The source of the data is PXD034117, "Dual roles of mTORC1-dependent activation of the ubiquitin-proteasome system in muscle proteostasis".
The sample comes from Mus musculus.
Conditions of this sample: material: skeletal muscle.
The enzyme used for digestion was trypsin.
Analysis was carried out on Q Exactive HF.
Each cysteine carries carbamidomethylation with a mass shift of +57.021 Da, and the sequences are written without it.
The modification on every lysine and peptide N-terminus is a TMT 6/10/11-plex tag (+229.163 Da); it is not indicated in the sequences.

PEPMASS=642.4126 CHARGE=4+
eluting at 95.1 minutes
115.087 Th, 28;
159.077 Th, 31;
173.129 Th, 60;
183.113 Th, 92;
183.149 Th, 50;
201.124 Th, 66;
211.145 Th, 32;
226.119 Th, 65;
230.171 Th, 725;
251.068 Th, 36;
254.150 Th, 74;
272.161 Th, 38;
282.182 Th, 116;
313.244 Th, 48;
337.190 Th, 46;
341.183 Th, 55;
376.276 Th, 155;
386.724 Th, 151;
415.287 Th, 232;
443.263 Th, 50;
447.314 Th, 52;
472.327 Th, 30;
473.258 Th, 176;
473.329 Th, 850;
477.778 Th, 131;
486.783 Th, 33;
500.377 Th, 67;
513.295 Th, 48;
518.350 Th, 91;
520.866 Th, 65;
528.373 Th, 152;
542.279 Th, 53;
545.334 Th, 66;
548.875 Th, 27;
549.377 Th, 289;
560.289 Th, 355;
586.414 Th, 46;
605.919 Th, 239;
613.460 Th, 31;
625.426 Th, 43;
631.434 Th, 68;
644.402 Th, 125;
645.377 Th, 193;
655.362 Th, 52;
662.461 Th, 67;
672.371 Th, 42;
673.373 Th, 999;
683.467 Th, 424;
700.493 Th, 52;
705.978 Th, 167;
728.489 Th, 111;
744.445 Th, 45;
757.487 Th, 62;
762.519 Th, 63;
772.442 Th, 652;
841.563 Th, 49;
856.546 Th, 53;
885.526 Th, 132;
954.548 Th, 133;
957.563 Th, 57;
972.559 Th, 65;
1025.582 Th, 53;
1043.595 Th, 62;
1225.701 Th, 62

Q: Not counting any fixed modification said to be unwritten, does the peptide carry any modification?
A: None.

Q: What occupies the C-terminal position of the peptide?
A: The residue is lysine (K).

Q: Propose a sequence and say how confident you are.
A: AGDSIVLSAISILGKPLPK - 99%

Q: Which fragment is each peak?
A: {"159.077": "int(SA)", "173.129": "int(SI-CO)", "183.113": "int(SI-H2O)", "183.149": "int(PL-CO)", "201.124": "int(SI)", "211.145": "int(PL)", "230.171": "tag ion", "254.150": "int(LSA-H2O)", "272.161": "int(LSA)", "376.276": "y1+", "415.287": "int(GK)", "473.258": "b3+", "473.329": "y2+", "520.866": "y5++", "528.373": "int(LGK)", "542.279": "b4-H2O+", "549.377": "y6++", "560.289": "b4+", "586.414": "y3+", "605.919": "y7++", "625.426": "int(LGKP)", "645.377": "a5+", "655.362": "b5-H2O+", "662.461": "y8++", "673.373": "b5+", "683.467": "y4+", "705.978": "y9++", "744.445": "a6+", "762.519": "y10++", "772.442": "b6+", "885.526": "b7+", "954.548": "b8-H2O+", "972.559": "b8+", "1025.582": "b9-H2O+", "1043.595": "b9+", "1225.701": "b11-H2O+"}

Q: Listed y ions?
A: y1, y2, y3, y4, y5, y6, y7, y8, y9 and y10.